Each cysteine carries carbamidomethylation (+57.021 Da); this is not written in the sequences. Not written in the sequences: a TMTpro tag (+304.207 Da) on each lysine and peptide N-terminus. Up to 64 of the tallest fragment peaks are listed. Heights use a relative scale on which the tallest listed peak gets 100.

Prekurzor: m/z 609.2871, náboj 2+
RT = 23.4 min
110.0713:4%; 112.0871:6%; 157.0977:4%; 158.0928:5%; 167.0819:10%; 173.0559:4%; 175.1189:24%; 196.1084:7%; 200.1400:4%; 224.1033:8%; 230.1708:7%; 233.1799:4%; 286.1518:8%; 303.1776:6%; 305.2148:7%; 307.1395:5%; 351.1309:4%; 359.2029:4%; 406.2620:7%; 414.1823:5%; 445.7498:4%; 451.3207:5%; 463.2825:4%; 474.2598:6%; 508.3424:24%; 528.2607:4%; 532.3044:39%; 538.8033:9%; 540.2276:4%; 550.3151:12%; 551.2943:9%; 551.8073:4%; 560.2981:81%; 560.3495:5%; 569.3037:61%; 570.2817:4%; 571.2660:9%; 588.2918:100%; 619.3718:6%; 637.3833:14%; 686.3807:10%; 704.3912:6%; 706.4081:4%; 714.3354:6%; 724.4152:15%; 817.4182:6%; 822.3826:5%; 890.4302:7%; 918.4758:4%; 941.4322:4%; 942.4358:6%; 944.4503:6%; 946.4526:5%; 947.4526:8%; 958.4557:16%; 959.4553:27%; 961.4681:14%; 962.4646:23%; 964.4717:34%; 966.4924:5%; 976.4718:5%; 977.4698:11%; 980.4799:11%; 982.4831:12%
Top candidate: TGS[Phospho]PGMQR, 0.99
Chemical formula: C40[13C]7H82N13[15N]2O18PS
Calculated mass: 1216.5596 Da
Precursor error: +0.0 ppm
Intensity explained: 41%
Bond coverage: 5 of 7
Measured neutral mass: 1216.560 Da
Order not fixed by the main ion series: P4-M6
Assigned peaks: 112.0871 is immonium R-17; 158.0928 is y1-17; 175.1189 is y1; 286.1518 is y2-17; 303.1776 is y2; 305.2148 is tag ion; 406.2620 is b1; 414.1823 is PGMQ internal; 463.2825 is b2; 532.3044 is b3-98; 560.2981 is prec-98^2; 571.2660 is y5-17; 588.2918 is y5; 686.3807 is b5-98; 714.3354 is y7-98; 817.4182 is b6-98

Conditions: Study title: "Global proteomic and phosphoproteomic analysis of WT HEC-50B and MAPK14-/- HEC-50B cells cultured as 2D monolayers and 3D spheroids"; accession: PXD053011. Sample origin: Homo sapiens. CSK lysis, reduction/alkylation, LysC/trypsin digestion, TMTpro 16plex labelling, pooling, high pH reversed-phase fractionation, Fe-NTA phosphopeptide enrichment; nanoLC on Aurora C18, 100 min gradient, Orbitrap Exploris 480 turboTMTpro, HCD. Experimental condition: strain: HEC-50B; material: cells; time: 12 days culture; extract: phosphopeptides (Fe-NTA enrichment); mixed conditions: wild type and MAPK14 knockout, 2D monolayer and 3D spheroid; fraction: 1. Digestion: trypsin. Data were collected with HCD fragmentation on Orbitrap Exploris 480.